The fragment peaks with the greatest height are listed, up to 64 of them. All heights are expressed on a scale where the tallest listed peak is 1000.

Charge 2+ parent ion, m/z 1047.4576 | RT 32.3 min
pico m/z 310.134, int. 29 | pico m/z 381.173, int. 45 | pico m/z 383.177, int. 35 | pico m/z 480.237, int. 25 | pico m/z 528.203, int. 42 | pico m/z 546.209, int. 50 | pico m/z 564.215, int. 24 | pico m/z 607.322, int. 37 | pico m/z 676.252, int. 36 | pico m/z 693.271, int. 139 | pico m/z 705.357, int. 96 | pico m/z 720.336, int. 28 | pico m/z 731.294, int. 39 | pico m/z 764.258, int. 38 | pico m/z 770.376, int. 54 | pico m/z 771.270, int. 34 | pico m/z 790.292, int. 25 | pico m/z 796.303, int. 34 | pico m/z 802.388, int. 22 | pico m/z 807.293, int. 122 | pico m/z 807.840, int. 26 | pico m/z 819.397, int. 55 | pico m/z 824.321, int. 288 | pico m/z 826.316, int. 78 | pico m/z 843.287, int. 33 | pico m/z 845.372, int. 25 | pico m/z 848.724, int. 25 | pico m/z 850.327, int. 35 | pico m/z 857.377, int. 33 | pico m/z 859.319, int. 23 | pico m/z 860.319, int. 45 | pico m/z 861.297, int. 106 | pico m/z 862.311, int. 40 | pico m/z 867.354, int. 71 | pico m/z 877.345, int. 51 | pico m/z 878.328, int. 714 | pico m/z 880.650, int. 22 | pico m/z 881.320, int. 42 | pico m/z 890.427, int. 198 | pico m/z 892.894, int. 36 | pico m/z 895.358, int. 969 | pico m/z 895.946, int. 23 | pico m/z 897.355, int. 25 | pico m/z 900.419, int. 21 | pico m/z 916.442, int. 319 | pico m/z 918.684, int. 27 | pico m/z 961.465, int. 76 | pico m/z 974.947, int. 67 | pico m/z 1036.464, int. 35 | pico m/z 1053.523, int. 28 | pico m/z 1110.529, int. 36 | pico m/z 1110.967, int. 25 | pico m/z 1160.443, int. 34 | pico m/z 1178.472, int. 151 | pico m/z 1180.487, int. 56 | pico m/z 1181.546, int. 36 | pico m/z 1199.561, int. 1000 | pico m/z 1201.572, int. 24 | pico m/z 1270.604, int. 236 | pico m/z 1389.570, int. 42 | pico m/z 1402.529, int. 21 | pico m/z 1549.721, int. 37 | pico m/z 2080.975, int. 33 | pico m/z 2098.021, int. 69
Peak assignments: 310.134 = y3; 381.173 = y4; 480.237 = y5; 705.357 = y7; 819.397 = y8; 916.442 = y9; 1199.561 = y12; 1270.604 = y13; 546.209 = b5; 693.271 = b6; 824.321 = b7; 895.358 = b8; 1178.472 = b11; 1389.570 = b13; 802.388 = y8-17; 1181.546 = y12-18; 528.203 = b5-18; 676.252 = b6-17; 807.293 = b7-17; 877.345 = b8-18; 878.328 = b8-17; 1160.443 = b11-18
Suggested sequence: NSETNFMAPGEPNPQVAYGA - 0.99
Modifications: none; Chemical formula: C90H132N24O32S; Calculated monoisotopic mass: 2092.9160 Da; Bond coverage: 10 of 19

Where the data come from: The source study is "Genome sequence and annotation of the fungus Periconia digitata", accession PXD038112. Taxon: Periconia digitata. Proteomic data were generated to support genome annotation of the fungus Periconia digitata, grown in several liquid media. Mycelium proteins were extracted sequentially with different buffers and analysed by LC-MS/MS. Sample conditions: strain: Y3 (CNCM I-4278); material: mycelium. Digested with trypsin. Instrument | timsTOF Pro.